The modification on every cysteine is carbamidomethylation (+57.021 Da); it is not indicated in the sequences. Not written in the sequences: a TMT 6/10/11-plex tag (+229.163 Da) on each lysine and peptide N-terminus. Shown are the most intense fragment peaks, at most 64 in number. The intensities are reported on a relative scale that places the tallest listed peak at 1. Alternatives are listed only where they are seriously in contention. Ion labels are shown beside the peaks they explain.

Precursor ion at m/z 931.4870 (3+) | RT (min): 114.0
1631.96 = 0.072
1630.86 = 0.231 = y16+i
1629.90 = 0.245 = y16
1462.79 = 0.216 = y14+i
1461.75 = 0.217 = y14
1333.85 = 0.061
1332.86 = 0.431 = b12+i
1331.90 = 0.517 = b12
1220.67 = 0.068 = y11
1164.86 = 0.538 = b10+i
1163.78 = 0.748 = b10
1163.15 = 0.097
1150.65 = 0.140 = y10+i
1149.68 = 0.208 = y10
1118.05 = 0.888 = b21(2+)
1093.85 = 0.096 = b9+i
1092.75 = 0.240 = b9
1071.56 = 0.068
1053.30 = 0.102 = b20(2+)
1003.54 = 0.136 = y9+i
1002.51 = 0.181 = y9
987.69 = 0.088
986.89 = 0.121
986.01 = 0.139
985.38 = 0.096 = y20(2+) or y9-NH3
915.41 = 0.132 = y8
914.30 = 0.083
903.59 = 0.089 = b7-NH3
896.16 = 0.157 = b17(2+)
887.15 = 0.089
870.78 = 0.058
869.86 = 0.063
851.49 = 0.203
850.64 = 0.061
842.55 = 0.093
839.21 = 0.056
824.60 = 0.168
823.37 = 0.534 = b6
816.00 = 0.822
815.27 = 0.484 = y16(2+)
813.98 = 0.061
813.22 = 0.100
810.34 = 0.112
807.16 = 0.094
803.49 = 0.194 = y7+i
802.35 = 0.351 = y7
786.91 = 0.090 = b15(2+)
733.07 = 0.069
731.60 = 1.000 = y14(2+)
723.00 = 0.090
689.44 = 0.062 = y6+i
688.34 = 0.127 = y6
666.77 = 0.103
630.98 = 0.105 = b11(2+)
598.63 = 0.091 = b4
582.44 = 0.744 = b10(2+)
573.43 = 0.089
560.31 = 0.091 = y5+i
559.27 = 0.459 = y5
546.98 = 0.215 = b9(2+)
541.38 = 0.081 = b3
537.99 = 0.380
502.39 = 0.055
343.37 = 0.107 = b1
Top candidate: LPTGPQPTAAPAPGSAFSINEPASER
Confidence: 99%
PTMs: only the fixed ones
Chemical formula: C120[13C]4H195N32[15N]O40
Precursor error: +1.7 ppm
Matched intensity: 75%
Bonds covered: 15 of 25
Stretches of unproven order: P2-T3, P5-Q6, P7-A9, P13-S15, P22-R26

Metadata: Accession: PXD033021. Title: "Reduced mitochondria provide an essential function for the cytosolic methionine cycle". The specimen is from Paratrimastix pyriformis. Conditions of this sample: material: cells; tmt channels: differential centrifugation subcellular fractions (LOPIT). The proteins had been digested by trypsin. Tandem mass spectra were obtained on Orbitrap Fusion by means of CID fragmentation. Fragment masses are of low resolution, good to about 0.5 m/z.